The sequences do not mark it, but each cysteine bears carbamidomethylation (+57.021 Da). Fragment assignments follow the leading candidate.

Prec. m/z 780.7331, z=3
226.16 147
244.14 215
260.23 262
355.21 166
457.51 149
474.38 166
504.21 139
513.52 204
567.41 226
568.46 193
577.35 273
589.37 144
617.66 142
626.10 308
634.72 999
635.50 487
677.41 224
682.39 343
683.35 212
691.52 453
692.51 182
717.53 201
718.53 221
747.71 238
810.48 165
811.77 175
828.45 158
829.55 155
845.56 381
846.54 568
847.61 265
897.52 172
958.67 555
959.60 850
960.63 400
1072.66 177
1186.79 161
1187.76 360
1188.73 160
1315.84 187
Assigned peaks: 260.23 (y2); 474.38 (y4); 589.37 (y5); 718.53 (y6); 846.54 (y7); 959.60 (y8); 1072.66 (y9); 1187.76 (y10); 1315.84 (y11); 226.16 (b2); 567.41 (b5); 682.39 (b6); 810.48 (b7); 897.52 (b8); 513.52 (b9²⁺); 577.35 (b10²⁺); 634.72 (b11²⁺); 691.52 (b12²⁺); 828.45 (y7-H2O); 626.10 (b11-H2O²⁺); 355.21 (b3-H2O or y3-H2O); 847.61 (y7 iso1); 960.63 (y8 iso1); 1188.73 (y10 iso1)
Leading candidate: KPFGHN(+0.98)QSQQDILQEN(+0.98)TILK - toss-up, 45%; KPFGHNQ(+0.98)SQQDILQEN(+0.98)TILK - long shot, 35%; KPFGHNQSQ(+0.98)QDILQEN(+0.98)TILK - long shot, 5%

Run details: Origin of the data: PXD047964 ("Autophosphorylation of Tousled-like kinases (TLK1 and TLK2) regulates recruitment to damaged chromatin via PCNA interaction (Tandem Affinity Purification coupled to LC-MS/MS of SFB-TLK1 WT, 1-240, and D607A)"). Taxonomy: Homo sapiens. Recorded for this sample: strain: HEK293T; material: cells; treatment: tandem affinity purification with SFB-TLK1 bait; extract: streptavidin and S-protein affinity purified complexes. enzyme=trypsin. MS used: Orbitrap Fusion Lumos. Fragment masses are of low resolution, good to about 0.5 m/z.